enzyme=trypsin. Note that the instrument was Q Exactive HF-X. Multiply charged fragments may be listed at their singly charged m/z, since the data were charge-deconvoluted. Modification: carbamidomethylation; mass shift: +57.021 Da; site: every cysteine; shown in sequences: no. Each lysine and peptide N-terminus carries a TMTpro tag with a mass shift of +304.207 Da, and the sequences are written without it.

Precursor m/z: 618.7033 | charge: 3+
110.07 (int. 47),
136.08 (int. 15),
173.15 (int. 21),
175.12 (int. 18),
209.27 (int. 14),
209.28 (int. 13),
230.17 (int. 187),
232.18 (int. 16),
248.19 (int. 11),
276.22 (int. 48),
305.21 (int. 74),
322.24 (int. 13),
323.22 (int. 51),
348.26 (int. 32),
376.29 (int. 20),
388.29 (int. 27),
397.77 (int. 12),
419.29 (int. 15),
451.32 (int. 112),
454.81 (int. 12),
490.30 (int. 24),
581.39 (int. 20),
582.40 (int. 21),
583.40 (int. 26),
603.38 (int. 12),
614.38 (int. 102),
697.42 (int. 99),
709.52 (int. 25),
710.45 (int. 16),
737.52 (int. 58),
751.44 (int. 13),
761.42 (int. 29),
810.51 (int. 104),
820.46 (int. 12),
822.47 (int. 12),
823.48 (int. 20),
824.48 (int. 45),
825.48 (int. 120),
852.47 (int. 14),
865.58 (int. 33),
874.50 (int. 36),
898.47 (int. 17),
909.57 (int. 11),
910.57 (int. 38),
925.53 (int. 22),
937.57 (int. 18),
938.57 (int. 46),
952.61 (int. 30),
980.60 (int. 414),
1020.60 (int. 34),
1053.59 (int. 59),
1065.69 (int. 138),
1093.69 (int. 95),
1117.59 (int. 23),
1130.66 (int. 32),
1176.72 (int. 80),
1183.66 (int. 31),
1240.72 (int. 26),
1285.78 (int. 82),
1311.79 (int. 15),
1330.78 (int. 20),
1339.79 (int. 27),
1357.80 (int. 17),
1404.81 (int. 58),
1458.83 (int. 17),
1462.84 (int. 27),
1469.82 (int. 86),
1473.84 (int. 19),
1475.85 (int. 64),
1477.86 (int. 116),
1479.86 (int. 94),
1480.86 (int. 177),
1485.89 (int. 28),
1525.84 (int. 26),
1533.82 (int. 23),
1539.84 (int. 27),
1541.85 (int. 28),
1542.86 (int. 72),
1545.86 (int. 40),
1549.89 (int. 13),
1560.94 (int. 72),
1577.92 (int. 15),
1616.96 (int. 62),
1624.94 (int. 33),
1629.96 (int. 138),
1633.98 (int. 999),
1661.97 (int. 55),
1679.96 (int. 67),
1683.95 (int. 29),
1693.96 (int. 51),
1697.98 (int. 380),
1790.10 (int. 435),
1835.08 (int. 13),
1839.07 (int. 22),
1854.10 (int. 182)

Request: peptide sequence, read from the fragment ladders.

Precursor record: m/z 618.7033 | charge 3+ | neutral mass 1853.088 Da.

y ions: C-terminus first, starting mass water plus a proton (19.018):
y1 451.32: +432.30 = K(+304.21)
y2 614.38: +163.06 = Y
y3 761.42: +147.04 = M(+15.99)
y4 874.50: +113.08 = L/I
y(n) 1117.59: +243.09 = tentatively D + Q, or E + N, or G + W, order unknown
Subtracting the last y ion from MH+: 736.51 = K(+304.21) with the terminal +304.21

b series read N-terminus first; origin at a proton (1.007):
b1 737.52: +736.51 = K(+304.21) with the terminal +304.21
b(n) 865.58: +128.06 = tentatively Q, or A + G, order unknown
b(n) 980.60: +115.02 = D
b(n) 1093.69: +113.09 = L/I
b(n) 1240.72: +147.03 = M(+15.99)
From: last b ion; to: whole peptide (MH+ - H2O); difference: 595.36 = tentatively K(+304.21) + Y, order unknown

What the steps support is K<128.06>DLM[+15.9949]YK; they leave the rest open. Leu and Ile weigh the same, so both are written L.

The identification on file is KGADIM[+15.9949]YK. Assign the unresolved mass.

GA accounts for the 128.06 gap (calc. 128.059).
Calculated mass 1853.090 Da; observed 1853.088 Da.

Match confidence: high, 99%
Annotated peaks:
| m/z | ion |
|---|---|
| 451.32 | y1 |
| 614.38 | y2 |
| 761.42 | y3 |
| 874.50 | y4 |
| 1117.59 | y7 |
| 737.52 | b1 |
| 397.77 | b2²⁺ |
| 865.58 | b3 |
| 980.60 | b4 |
| 1093.69 | b5 |
| 1240.72 | b6 |
| 697.42 | y3-CH4SO |
| 810.51 | y4-CH4SO |
| 925.53 | y5-CH4SO |
| 1053.59 | y7-CH4SO |
| 1176.72 | b6-CH4SO |
| 1339.79 | b7-CH4SO |
| 709.52 | a1 |
| 952.61 | a4 |
| 1065.69 | a5 |
| 1854.10 | parent |
| 136.08 | imm. Y |
| 305.21 | whole tag |